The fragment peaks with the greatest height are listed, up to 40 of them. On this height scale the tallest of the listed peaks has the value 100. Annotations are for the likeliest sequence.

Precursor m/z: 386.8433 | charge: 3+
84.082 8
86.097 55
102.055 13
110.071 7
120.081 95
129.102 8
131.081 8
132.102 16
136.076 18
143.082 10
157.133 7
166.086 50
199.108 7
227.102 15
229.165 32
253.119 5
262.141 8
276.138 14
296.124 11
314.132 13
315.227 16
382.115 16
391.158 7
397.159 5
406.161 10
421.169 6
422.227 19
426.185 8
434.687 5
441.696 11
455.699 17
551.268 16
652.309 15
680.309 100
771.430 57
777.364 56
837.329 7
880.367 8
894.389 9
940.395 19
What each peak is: 166.086 is y1, 253.119 is y2, 422.227 is b3, 551.268 is b4, 276.138 is b4^2+, 680.309 is b5, 777.364 is b6, 199.108 is int(EP-28), 227.102 is int(EP), 296.124 is int(PES-18), 314.132 is int(PES), 102.055 is immonium E, 110.071 is immonium H, 120.081 is immonium F
Possible peptides:
1. RQHEEPESF, very strong
Mods: none | Formula: C49H71N15O18 | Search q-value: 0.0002

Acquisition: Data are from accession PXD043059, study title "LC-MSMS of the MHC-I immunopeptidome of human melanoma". This sample is of Homo sapiens origin. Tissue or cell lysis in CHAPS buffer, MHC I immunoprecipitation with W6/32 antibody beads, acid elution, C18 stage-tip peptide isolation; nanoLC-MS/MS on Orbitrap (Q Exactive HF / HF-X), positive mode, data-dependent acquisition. Enzyme field: none; sample not digested.